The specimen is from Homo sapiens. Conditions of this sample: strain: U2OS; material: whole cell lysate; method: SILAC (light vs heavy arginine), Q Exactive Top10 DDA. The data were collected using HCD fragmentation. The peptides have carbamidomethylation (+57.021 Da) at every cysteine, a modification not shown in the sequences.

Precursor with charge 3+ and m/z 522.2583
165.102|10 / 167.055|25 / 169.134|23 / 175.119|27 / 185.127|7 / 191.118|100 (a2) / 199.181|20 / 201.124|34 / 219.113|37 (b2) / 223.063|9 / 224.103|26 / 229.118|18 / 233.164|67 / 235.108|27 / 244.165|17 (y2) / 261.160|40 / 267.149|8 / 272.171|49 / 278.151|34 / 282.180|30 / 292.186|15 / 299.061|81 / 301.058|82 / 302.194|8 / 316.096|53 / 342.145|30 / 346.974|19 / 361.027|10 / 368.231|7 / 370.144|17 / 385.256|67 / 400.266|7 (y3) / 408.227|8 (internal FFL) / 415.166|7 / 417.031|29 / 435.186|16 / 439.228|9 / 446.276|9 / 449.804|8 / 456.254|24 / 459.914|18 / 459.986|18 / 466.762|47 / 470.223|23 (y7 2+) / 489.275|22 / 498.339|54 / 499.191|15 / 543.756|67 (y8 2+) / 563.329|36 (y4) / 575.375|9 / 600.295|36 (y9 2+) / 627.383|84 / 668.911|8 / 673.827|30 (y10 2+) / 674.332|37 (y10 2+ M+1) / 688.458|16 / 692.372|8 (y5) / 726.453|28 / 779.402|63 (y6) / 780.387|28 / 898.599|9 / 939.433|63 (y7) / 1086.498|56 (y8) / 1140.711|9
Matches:
1) AFFLFCSEYRPK - 99%
Chemical formula: C75H105N17O18S; Monoisotopic mass: 1563.7544 Da; Intensity explained: 31%; Neutral mass: 1563.753 Da; Stretches of unproven order: A1-F2, P11-K12